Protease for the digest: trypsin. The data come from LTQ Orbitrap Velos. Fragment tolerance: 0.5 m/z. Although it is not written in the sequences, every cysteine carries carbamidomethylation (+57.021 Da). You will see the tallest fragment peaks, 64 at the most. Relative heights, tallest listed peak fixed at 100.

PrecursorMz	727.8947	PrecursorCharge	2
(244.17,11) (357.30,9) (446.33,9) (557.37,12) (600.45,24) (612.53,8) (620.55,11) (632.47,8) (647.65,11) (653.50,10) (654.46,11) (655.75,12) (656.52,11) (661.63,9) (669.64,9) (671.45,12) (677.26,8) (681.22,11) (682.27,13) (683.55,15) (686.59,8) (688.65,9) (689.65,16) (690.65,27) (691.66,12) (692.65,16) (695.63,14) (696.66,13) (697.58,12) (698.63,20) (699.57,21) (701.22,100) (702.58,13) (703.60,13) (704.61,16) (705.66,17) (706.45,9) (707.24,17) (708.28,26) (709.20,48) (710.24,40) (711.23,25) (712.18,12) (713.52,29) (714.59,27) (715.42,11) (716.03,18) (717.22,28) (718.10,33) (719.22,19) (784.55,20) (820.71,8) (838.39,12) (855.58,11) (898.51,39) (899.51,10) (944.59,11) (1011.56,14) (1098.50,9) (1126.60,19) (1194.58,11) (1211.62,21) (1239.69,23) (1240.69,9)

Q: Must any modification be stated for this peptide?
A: No modification to report.

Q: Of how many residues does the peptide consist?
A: Its length is 13 residues.

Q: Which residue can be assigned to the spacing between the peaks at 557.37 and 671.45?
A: The interval measures 114.08 and matches asparagine (N), residue mass 114.04.

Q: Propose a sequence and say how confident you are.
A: SQLDLNALNELPK
Confidence: 99%

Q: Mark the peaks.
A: 898.51 y8 | 713.52 y6 | 600.45 y5 | 1239.69 y11 | 1211.62 b11 | 784.55 y7 | 1126.60 y10 | 1011.56 y9 | 671.45 b6 | 557.37 b5 | 838.39 b8-17 | 1194.58 b11-17 | 620.55 y11^2 | 244.17 y2 | 855.58 b8 | 899.51 y8 iso1 | 1098.50 b10 | 1240.69 y11 iso1 | 357.30 y3